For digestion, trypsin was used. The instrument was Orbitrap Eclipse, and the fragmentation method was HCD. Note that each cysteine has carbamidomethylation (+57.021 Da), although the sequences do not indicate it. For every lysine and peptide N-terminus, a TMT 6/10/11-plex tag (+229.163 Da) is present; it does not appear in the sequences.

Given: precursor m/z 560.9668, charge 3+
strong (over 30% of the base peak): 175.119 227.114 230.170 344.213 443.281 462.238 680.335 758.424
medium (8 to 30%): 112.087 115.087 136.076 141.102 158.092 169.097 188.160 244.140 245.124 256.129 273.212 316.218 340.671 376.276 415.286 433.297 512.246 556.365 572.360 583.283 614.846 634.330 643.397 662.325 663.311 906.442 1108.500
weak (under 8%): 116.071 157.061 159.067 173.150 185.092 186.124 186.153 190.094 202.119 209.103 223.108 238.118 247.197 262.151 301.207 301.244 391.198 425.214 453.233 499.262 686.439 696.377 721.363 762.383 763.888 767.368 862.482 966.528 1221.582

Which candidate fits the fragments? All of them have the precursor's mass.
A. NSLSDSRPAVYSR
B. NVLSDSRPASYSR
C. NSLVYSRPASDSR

Option B: NVLSDSRPASYSR. b and y ions with a match: 4 for A, 13 for B and 4 for C.

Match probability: 0.99
Labelled peaks: 175.12 [y1], 262.15 [y2], 425.21 [y3], 512.25 [y4], 583.28 [y5], 680.34 [y6], 340.67 [y6(2+)], 462.24 [y8(2+)], 344.21 [b1], 443.28 [b2], 556.37 [b3], 643.40 [b4], 758.42 [b5], 158.09 [y1-NH3], 244.14 [y2-H2O], 245.12 [y2-NH3], 662.33 [y6-H2O], 663.31 [y6-NH3], 906.44 [y8-NH3], 453.23 [y8-H2O(2+)], 1108.50 [y10-NH3], 1221.58 [y11-NH3], 316.22 [a1], 415.29 [a2], 141.10 [internal-PA-CO], 169.10 [internal-PA], 238.12 [internal-PAS-H2O], 256.13 [internal-PAS], 112.09 [R-NH3 immonium], 136.08 [Y immonium], 230.17 [tag ion]